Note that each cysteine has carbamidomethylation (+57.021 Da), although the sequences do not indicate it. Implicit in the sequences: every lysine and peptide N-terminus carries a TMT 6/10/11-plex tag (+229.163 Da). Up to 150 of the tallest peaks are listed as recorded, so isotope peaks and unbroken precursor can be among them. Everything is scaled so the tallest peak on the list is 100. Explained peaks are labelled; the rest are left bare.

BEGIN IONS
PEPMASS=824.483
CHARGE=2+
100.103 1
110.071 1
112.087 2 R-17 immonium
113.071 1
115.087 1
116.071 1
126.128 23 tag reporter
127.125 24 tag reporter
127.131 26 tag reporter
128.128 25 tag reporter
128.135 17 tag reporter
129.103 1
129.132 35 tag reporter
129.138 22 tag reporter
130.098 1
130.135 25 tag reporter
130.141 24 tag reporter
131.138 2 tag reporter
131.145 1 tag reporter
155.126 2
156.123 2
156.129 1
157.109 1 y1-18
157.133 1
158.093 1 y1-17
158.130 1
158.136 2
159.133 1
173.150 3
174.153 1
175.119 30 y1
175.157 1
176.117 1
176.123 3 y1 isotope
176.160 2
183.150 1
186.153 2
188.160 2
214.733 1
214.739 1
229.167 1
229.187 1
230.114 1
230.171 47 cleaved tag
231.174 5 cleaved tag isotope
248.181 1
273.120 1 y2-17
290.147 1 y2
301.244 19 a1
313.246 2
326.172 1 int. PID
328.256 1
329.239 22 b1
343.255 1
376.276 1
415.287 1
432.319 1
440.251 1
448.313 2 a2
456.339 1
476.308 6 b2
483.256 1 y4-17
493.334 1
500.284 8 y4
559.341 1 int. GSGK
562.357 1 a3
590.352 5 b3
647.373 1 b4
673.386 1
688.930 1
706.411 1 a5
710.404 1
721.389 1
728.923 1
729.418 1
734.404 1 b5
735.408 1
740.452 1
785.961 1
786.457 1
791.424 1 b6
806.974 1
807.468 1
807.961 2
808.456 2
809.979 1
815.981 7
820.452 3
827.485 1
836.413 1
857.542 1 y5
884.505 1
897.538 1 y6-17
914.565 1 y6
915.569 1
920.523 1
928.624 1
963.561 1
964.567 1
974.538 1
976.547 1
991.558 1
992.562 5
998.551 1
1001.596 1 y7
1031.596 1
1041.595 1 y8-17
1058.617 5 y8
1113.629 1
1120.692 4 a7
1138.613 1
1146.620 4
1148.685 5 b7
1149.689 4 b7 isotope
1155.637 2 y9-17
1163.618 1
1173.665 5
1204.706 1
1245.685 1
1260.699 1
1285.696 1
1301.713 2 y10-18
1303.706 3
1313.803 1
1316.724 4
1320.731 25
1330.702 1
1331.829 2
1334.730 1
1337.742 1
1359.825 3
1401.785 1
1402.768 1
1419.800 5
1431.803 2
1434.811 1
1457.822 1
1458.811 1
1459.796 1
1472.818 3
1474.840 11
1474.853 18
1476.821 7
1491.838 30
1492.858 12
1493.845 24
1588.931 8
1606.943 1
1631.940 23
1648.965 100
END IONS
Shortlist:
* VFNGSGKPIDR (confidence 0.99)
Formula: C68[13C]8H124N18[15N]2O20; Calculated mass: 1646.9510 Da; Intensity explained: 52%; Backbone bonds with an ion: 9 of 10; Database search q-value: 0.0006; From protein: V-type proton ATPase subunit B, brain isoform (ATP6V1B2, P21281)

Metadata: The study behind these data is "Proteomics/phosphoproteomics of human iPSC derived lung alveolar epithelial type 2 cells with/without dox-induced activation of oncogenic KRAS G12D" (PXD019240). The biological source of the sample is Homo sapiens. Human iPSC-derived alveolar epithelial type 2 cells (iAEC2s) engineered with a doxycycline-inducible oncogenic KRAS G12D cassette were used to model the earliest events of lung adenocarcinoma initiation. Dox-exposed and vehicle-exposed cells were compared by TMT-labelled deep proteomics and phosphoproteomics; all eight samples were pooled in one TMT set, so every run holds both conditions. Recorded for this sample: strain: iPSC line with NKX2-1 GFP and SFTPC tdTomato reporters; material: iPSC-derived alveolar epithelial type 2 cells; genotype: doxycycline-inducible KRAS G12D in AAVS1; extract: whole proteome; tmt mix: doxycycline vs vehicle. Digestion of the proteins employed trypsin. Acquisition instrument: Q Exactive HF-X. Fragment peaks have been charge-reduced to 1+ wherever their charge could be determined.